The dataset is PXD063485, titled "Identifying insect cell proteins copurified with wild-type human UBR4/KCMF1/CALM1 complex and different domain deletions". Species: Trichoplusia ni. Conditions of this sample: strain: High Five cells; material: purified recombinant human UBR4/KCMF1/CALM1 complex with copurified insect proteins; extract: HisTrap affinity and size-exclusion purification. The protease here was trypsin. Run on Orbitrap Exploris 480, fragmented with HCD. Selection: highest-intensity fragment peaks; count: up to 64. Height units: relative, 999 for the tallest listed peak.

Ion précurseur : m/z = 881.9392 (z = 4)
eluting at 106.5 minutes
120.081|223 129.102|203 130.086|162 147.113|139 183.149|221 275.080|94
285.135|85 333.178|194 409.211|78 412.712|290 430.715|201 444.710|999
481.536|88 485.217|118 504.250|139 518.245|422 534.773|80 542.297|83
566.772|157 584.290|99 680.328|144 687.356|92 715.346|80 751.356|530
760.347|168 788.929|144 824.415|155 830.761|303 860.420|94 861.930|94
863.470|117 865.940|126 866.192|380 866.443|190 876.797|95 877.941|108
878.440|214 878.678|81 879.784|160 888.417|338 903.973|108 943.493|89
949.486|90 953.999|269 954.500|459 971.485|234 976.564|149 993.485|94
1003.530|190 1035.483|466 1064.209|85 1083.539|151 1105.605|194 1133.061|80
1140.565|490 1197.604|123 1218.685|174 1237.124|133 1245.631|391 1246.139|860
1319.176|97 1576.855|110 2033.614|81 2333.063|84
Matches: {"(carb)-M(ox)RAVYAHFPINC(cam)VTTEGNSVIEIRNFLGEK": "75%"}
Precursor neutral mass: 3523.728 Da
Marked peaks:
120.081|223 [immonium F] 129.102|203 [y1-18] 130.086|162 [y1-17] 147.113|139 [y1] 183.149|221 [n/a] 275.080|94 [int(NC(cam))]
285.135|85 [int(HF)] 333.178|194 [y3] 409.211|78 [n/a] 412.712|290 [n/a] 430.715|201 [n/a] 444.710|999 [b7^2]
481.536|88 [n/a] 485.217|118 [int(PINC(cam))] 504.250|139 [n/a] 518.245|422 [b8^2] 534.773|80 [n/a] 542.297|83 [n/a]
566.772|157 [b9^2] 584.290|99 [int(PINC(cam)V)] 680.328|144 [b5] 687.356|92 [b6-64] 715.346|80 [n/a] 751.356|530 [b6]
760.347|168 [b12^2] 788.929|144 [n/a] 824.415|155 [b7-64] 830.761|303 [y22^3] 860.420|94 [b14^2] 861.930|94 [n/a]
863.470|117 [y7] 865.940|126 [prec-64^4] 866.192|380 [prec-64^4 13C] 866.443|190 [prec-64^4 13C2] 876.797|95 [n/a] 877.941|108 [n/a]
878.440|214 [n/a] 878.678|81 [n/a] 879.784|160 [y23^3] 888.417|338 [b7] 903.973|108 [n/a] 943.493|89 [n/a]
949.486|90 [n/a] 953.999|269 [y17^2] 954.500|459 [y17^2 13C] 971.485|234 [b8-64] 976.564|149 [y8] 993.485|94 [n/a]
1003.530|190 [y18^2] 1035.483|466 [b8] 1064.209|85 [n/a] 1083.539|151 [y19^2] 1105.605|194 [y9] 1133.061|80 [n/a]
1140.565|490 [y20^2] 1197.604|123 [n/a] 1218.685|174 [y10] 1237.124|133 [y22-17^2] 1245.631|391 [b10] 1246.139|860 [n/a]
1319.176|97 [y23^2] 1576.855|110 [n/a] 2033.614|81 [n/a] 2333.063|84 [n/a]